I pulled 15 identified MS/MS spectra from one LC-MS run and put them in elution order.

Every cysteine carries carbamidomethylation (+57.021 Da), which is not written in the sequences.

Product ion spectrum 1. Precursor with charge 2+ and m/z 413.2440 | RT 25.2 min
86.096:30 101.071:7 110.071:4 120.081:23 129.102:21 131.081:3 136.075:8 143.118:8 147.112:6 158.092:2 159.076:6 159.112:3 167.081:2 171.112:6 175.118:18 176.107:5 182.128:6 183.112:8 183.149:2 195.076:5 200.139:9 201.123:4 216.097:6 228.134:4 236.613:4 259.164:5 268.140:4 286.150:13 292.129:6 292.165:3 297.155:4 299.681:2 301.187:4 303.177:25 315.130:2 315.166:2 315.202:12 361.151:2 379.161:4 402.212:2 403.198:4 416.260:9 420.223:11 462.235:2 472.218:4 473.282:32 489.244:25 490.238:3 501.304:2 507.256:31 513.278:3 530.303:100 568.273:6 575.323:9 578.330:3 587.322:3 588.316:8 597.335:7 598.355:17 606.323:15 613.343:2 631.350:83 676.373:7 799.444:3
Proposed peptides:
1) QVPSVPAK (prob. 0.90)
Interpreted peaks:
- 129.102: y1-H2O
- 598.355: y6
- 315.202: y3
- 200.139: a2
- 101.071: a1
- 147.112: y1
- 228.134: b2
- 201.123: y2-NH3
- 299.681: y6++
- 501.304: y5
Likely co-fragmented peptide: KYQSVTGGIQR [z=3] - y1 175.118, b2 292.165, y2 303.177, y3 416.260, b3 420.223, y4 473.282, b4 507.256, y5 530.303, b5 606.323, y6 631.350

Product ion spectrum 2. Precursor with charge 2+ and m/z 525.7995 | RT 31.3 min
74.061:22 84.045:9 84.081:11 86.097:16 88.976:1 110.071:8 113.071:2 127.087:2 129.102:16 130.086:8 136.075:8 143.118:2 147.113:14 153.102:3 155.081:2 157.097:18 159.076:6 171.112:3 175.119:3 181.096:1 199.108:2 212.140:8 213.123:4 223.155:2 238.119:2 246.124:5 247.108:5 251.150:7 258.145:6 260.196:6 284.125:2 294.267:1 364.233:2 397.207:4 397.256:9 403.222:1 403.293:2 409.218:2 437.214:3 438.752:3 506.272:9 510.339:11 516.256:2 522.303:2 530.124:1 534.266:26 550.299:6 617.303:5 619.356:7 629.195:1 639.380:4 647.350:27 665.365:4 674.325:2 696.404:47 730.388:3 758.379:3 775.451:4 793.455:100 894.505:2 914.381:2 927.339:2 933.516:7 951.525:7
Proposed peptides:
1) VGTPGELHIK (prob. 0.99)
Interpreted peaks:
- 793.455: y7
- 696.404: y6
- 647.350: int(PGELHI)
- 534.266: int(PGELH)
- 74.061: immonium T
- 157.097: b2
- 129.102: a2
- 86.097: immonium L/I
- 147.113: y1
- 510.339: y4
- 84.081: immonium K-NH3
- 84.045: immonium E-H2O
- 397.256: y3
- 110.071: immonium H
- 130.086: y1-NH3
- 933.516: y9-H2O
- 951.525: y9
- 251.150: int(LH)
- 258.145: b3
- 159.076: int(GT)
- 260.196: y2
- 639.380: y5
- 397.207: int(PGEL)
- 775.451: y7-H2O
- 437.214: int(GELH)
- 438.752: y8-H2O++
- 171.112: int(TP-CO)
- 364.233: int(LHI)
- 155.081: int(PG)
- 894.505: y8
- 223.155: int(LH-CO)
- 284.125: int(PGE)
- 199.108: int(TP)
- 127.087: int(PG-CO)
- 181.096: int(TP-H2O)

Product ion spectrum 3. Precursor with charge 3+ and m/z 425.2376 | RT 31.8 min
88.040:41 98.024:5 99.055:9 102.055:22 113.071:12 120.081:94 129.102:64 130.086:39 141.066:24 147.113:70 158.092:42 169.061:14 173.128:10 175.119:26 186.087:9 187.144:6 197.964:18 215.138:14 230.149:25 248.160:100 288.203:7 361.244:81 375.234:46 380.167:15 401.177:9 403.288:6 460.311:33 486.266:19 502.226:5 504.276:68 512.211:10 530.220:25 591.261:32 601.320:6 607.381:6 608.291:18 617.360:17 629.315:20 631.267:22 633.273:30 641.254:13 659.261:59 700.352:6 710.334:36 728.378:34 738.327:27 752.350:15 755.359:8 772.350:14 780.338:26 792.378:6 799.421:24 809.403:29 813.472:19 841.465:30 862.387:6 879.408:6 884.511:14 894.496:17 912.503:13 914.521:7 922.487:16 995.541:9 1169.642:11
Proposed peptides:
1) NANRPNFVITK (prob. 0.99)
Interpreted peaks:
- 248.160: y2
- 120.081: immonium F
- 361.244: y3
- 147.113: y1
- 129.102: y1-H2O
- 158.092: a2
- 130.086: y1-NH3
- 460.311: y4
- 230.149: y2-H2O
- 169.061: b2-NH3
- 186.087: b2
- 607.381: y5
Likely co-fragmented peptide: ERDEELESLR [z=3] - y1 175.119, y2 288.203, y3 375.234, b3 401.177, y4 504.276, b4 530.220, y5 617.360, b5 659.261, b6 772.350

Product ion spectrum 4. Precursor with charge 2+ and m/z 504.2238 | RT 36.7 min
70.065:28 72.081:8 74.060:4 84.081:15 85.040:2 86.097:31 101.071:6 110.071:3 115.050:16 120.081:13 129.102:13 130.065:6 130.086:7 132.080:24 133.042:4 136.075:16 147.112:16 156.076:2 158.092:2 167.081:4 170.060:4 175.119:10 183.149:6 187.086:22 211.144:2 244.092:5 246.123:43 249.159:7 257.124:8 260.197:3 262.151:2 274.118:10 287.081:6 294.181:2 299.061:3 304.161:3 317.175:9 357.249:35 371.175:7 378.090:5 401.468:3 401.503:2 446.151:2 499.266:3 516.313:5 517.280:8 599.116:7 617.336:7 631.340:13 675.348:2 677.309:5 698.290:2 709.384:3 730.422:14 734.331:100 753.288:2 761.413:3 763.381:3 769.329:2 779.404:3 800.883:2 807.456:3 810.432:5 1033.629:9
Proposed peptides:
1) SWGCCPLK (prob. 0.99)
Interpreted peaks:
- 734.331: y6
- 246.123: a2
- 357.249: y3
- 86.097: immonium L/I
- 70.065: immonium P
- 147.112: y1
- 84.081: immonium K-NH3
- 129.102: y1-H2O
- 274.118: b2
- 517.280: y4
- 130.086: y1-NH3
- 371.175: int(CPL)
- 183.149: int(PL-CO)
- 378.090: int(GCC)
- 677.309: y5
- 133.042: immonium C(cam)
- 260.197: y2
- 499.266: y4-H2O
- 211.144: int(PL)

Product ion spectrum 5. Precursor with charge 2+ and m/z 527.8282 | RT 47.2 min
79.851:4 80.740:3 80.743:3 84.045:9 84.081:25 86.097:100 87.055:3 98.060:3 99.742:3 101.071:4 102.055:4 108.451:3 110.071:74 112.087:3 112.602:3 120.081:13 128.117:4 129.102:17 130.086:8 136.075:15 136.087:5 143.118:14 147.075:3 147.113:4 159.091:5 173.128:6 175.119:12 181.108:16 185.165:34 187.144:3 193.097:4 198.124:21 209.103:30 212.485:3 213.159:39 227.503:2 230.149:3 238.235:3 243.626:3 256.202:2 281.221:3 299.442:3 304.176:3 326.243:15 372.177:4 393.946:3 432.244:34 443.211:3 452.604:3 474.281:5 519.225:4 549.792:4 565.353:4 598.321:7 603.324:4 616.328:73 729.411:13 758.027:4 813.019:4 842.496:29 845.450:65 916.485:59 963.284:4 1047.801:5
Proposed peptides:
1) IVLLPSPSTK (prob. 0.99)
Interpreted peaks:
- 86.097: immonium L/I
- 616.328: y6
- 213.159: b2
- 432.244: y4
- 185.165: a2
- 842.496: y8
- 84.081: immonium K-NH3
- 129.102: y1-H2O
- 326.243: b3
- 729.411: y7
- 130.086: y1-NH3
- 598.321: y6-H2O
- 147.113: y1
- 230.149: y2-H2O
Likely co-fragmented peptide: HALEELWR [z=2] - y1 175.119, b2 209.103, y3 474.281, y4 603.324, y6 845.450, y7 916.485

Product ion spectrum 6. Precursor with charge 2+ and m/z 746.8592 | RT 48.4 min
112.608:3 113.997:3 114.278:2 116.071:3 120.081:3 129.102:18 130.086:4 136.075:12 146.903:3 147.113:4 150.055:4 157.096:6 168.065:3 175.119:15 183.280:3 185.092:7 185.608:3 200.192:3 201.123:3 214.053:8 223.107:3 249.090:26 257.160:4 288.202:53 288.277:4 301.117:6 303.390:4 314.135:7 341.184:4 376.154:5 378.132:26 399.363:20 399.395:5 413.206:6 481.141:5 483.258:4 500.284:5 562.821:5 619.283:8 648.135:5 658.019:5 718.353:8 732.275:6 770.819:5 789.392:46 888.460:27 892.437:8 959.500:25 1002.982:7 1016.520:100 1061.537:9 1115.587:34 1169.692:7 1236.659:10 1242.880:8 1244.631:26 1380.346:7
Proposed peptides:
1) TM[+15.9949]EVGAVASMPDIR (prob. 0.99)
Interpreted peaks:
- 1016.520: y10
- 288.202: y2
- 789.392: y7
- 1115.587: y11
- 888.460: y8
- 249.090: b2
- 378.132: b3
- 1244.631: y12
- 959.500: y9
- 129.102: int(VG-CO)
- 175.119: y1
- 718.353: y6
- 314.135: b3-CH4SO
- 185.092: b2-CH4SO
- 157.096: int(VG)
- 500.284: y4
- 376.154: int(M[+15.9949]EV)
- 483.258: y4-NH3

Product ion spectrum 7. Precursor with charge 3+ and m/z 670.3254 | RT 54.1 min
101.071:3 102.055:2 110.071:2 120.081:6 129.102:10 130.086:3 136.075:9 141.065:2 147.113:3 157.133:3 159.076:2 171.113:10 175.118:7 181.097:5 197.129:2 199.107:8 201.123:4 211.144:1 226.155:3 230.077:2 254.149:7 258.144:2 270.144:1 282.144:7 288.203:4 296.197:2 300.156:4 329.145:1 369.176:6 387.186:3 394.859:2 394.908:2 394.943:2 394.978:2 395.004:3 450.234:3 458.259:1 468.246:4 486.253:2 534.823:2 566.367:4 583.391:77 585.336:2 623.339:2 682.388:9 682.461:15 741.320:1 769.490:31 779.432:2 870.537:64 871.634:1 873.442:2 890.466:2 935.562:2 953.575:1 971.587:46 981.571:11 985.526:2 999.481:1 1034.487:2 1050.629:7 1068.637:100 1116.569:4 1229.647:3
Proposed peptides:
1) NDVCSPGGTTIQGVYALEK (prob. 0.90)
Interpreted peaks:
- 129.102: y1-H2O
- 136.075: immonium Y
- 147.113: y1
- 101.071: immonium Q
- 130.086: y1-NH3
- 779.432: y7
- 230.077: b2
- 102.055: immonium E
- 623.339: y5
- 258.144: y2-H2O
- 329.145: b3
Likely co-fragmented peptide: GTLPTTSVPVVLR [z=2] - b2 159.076, y1 175.118, y2 288.203, y5 583.391, y6 682.461, y7 769.490, y8 870.537, y9 971.587, y10 1068.637

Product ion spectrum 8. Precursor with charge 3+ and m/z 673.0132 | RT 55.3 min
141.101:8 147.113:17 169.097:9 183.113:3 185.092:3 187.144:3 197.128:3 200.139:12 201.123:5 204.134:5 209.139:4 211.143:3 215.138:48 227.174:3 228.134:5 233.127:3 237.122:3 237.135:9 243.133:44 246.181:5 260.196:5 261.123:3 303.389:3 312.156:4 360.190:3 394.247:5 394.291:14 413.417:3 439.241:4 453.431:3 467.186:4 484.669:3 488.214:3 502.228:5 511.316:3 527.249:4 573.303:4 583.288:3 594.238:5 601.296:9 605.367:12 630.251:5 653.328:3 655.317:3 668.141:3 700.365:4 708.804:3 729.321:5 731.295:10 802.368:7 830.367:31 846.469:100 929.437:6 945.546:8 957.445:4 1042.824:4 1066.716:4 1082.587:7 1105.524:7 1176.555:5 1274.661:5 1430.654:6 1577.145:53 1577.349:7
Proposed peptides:
1) IEVTYDDVHVPGSPYVVK (prob. 0.90)
Interpreted peaks:
- 846.469: y8
- 215.138: a2
- 243.133: b2
- 147.113: y1
- 605.367: y5
- 237.135: int(VH)
- 601.296: int(PGSPYV)
- 945.546: y9
- 1082.587: y10
- 201.123: int(VT)
- 502.228: int(PGSPY)
- 246.181: y2
- 467.186: int(DDVH)
- 209.139: int(VH-CO)
- 233.127: int(PY-CO)
- 360.190: int(PYV)
- 183.113: int(VT-H2O)
- 261.123: int(PY)
- 197.128: int(VP)
- 185.092: int(SP)

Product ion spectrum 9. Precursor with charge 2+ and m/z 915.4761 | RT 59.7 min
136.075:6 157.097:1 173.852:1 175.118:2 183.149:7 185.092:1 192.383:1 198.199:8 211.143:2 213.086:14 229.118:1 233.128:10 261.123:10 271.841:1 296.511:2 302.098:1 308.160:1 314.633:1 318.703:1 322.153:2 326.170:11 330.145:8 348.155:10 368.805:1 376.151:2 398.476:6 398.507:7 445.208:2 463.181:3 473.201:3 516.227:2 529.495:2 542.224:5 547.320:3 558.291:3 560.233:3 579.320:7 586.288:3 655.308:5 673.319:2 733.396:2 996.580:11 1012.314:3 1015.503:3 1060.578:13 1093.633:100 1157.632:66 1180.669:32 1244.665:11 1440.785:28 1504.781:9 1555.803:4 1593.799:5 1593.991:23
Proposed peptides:
1) LPDPYSPPLSQTLVM[+15.9949]R (prob. 0.90)
Interpreted peaks:
- 1093.633: y10-CH4SO
- 1157.632: y10
- 1180.669: y11-CH4SO
- 1440.785: y13-CH4SO
- 1060.578: y9
- 996.580: y9-CH4SO
- 326.170: b3
- 1244.665: y11
- 348.155: int(PYS)
- 1504.781: y13
- 330.145: int(PYS-H2O)
- 579.320: y10++
- 183.149: a2
- 136.075: immonium Y
- 655.308: b6-H2O
- 1555.803: y14-CH4SO
- 558.291: a5
- 586.288: b5
- 560.233: int(PDPYS)
- 547.320: y10-CH4SO++
- 473.201: int(PDPY)
- 463.181: int(DPYS)
- 322.153: y2
- 673.319: b6
- 175.118: y1
- 445.208: int(PYSP)
- 211.143: b2
- 376.151: int(DPY)
- 308.160: b3-H2O

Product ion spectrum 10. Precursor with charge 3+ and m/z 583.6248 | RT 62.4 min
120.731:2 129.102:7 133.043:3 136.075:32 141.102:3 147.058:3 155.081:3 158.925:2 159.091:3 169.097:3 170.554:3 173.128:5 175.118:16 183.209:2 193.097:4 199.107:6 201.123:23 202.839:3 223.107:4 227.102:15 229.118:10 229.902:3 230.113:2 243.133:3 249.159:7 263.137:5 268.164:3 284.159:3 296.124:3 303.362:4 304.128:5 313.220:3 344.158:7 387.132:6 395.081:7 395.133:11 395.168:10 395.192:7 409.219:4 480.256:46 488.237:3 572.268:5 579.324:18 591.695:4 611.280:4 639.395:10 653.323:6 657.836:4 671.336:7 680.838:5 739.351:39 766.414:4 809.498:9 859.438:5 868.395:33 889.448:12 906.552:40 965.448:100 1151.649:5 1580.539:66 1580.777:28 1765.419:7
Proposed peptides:
1) DLTQNVLPECVAAYR (prob. 0.99)
Interpreted peaks:
- 965.448: y8
- 480.256: y4
- 739.351: y6
- 868.395: y7
- 136.075: immonium Y
- 201.123: a2
- 579.324: y5
- 175.118: y1
- 227.102: int(PE)
- 229.118: b2
- 671.336: b6
- 344.158: int(TQN)
- 387.132: int(PEC)
- 199.107: int(PE-CO)
- 653.323: b6-H2O
- 572.268: b5
- 766.414: b7-H2O
- 409.219: y3
- 133.043: immonium C(cam)
- 230.113: int(TQ)
Likely co-fragmented peptide: SSFLYSSAPGLLTIHR [z=3] - y5 639.395, y7 809.498, y8 906.552, y11 1151.649

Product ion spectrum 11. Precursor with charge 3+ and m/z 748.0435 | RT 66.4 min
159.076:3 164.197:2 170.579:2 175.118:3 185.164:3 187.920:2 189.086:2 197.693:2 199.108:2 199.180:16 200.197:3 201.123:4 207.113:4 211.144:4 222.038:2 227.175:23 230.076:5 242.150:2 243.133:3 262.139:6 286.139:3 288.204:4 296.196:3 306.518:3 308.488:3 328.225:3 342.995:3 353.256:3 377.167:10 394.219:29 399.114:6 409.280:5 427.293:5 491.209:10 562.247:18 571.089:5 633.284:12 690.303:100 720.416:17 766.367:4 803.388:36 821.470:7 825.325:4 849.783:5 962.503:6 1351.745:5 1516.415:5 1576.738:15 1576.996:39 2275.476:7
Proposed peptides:
1) ILVTVDGLNDDGNLIGAANDDK (prob. 0.90)
Interpreted peaks:
- 690.303: y7
- 803.388: y8
- 227.175: b2
- 562.247: y5
- 199.180: a2
- 633.284: y6
- 377.167: y3
- 491.209: y4
- 262.139: y2
- 230.076: int(ND)
- 409.280: b4-H2O
- 427.293: b4
- 201.123: int(VT)
- 286.139: int(DGL)
- 242.150: int(IGA)
- 189.086: y3++

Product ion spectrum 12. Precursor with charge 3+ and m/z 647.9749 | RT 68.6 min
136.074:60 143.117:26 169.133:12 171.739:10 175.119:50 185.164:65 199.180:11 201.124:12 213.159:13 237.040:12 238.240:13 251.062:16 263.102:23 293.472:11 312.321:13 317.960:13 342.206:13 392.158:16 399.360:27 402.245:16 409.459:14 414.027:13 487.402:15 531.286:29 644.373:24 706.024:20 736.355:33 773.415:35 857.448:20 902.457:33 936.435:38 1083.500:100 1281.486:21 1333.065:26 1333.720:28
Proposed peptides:
1) FDTVLM[+15.9949]DTTEELEQVR (prob. 0.90)
Interpreted peaks:
- 175.119: y1
- 773.415: y6
- 902.457: y7
- 531.286: y4
- 644.373: y5
- 263.102: b2
- 402.245: y3

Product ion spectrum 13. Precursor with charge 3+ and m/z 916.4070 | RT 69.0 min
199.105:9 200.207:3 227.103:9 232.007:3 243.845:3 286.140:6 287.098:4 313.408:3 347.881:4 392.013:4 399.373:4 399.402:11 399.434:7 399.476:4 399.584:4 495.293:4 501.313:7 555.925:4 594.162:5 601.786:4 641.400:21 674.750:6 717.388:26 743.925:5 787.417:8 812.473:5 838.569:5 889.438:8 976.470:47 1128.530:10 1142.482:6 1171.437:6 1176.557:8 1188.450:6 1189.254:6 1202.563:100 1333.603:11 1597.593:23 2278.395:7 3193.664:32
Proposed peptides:
1) DGNWNSQDVDGLIMPESGDSEQVVR (prob. 0.90)
Interpreted peaks:
- 1202.563: y11
- 976.470: y9
- 717.388: y6
- 1333.603: y12
- 227.103: int(PE)
- 889.438: y8
- 501.313: y4
- 1188.450: b11
- 1171.437: b11-NH3
- 286.140: int(DGL)
- 601.786: y11++
- 287.098: b3

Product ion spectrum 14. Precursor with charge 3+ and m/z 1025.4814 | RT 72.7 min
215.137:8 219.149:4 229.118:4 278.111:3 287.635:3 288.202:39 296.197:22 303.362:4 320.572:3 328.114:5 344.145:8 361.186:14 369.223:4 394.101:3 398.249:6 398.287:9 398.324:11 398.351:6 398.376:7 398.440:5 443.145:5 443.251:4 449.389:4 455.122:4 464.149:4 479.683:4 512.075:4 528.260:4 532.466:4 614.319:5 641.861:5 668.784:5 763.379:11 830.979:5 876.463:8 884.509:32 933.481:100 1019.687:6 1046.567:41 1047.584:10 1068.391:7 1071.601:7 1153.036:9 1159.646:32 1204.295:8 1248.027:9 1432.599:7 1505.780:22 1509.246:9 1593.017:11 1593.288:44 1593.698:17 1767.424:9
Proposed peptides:
1) ITVEDPDPDDDDNKCSVLIGLMQTDIR (prob. 0.90)
Interpreted peaks:
- 933.481: y8
- 1046.567: y9
- 288.202: y2
- 1159.646: y10
- 1505.780: y13
- 296.197: b3-H2O
- 763.379: y6
- 1153.036: y20++
- 876.463: y7
- 215.137: b2
- 344.145: int(VED)
- 328.114: int(DPD)
- 614.319: y5-H2O
- 443.251: b4
- 229.118: int(VE)

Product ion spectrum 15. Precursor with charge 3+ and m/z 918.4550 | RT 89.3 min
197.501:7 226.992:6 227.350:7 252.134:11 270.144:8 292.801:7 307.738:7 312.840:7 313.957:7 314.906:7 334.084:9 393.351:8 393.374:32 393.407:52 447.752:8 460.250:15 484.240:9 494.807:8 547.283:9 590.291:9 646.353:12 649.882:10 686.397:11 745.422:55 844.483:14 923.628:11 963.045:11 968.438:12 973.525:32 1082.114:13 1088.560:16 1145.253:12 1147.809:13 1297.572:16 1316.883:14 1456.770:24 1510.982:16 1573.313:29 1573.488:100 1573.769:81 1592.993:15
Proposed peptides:
1) PTDTYYNLESIPATVDEVVVSGLDR (prob. 0.90)
Interpreted peaks:
- 745.422: y7
- 973.525: y9
- 1456.770: y14
- 1088.560: y10
- 460.250: y4
- 844.483: y8
- 646.353: y6
- 968.438: b8
- 252.134: int(PAT-H2O)
- 547.283: y5
- 484.240: int(PATVD)
- 270.144: int(PAT)

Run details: The sample under study is from Schistosoma mansoni. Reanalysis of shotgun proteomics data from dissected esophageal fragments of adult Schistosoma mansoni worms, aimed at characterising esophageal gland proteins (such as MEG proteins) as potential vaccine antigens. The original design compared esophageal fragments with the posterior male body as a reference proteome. The digesting enzyme was trypsin. Mass spectrometer: Q Exactive HF.